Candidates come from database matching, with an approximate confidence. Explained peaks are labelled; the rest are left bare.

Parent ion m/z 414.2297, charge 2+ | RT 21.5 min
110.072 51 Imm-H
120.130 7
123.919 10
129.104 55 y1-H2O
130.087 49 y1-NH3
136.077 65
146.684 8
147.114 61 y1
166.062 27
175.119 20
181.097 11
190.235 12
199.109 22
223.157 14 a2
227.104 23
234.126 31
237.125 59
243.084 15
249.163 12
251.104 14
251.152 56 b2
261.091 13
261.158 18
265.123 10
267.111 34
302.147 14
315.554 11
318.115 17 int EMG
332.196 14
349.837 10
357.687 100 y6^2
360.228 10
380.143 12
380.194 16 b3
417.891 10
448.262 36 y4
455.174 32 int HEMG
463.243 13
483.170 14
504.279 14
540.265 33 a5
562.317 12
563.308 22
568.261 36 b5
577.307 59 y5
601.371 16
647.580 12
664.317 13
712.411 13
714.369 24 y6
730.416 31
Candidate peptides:
#1 LHEMGIK, 98%
Modifications: none
Formula: C36H62N10O10S
Theoretical neutral mass: 826.4371 Da
Cleavages seen: 5 of 6
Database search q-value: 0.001
Neutral mass: 826.445 Da
Residues the ladder does not order: M4-G5

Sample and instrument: The peptides come from proteins digested with trypsin. For these measurements the instrument was Orbitrap Fusion Lumos and fragmentation was done by HCD.